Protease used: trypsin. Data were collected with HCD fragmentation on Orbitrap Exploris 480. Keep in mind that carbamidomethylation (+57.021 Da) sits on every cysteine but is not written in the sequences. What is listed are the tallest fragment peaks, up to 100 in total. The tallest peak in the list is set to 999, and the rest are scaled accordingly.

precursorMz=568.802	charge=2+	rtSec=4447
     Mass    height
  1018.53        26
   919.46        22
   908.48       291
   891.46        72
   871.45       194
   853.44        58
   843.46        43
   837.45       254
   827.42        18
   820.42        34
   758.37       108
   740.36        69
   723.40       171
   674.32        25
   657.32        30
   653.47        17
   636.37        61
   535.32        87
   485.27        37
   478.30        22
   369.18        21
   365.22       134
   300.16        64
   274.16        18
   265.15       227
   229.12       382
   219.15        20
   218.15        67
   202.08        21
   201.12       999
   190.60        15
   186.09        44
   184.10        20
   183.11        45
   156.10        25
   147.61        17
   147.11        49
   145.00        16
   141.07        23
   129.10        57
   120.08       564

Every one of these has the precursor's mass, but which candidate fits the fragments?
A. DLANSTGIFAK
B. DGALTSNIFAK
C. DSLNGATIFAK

Which one? A, DLANSTGIFAK. Ion matches (b and y): 12 for A, 5 for B and 5 for C.

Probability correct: 0.99
What each peak is: 120.08: immonium F, 129.10: y1-18, 147.11: y1, 186.09: AN internal, 201.12: a2, 202.08: NS internal, 218.15: y2, 229.12: b2, 300.16: b3, 365.22: y3, 478.30: y4, 535.32: y5, 636.37: y6, 723.40: y7, 820.42: y8-17, 837.45: y8, 891.46: y9-17, 908.48: y9, 919.46: b9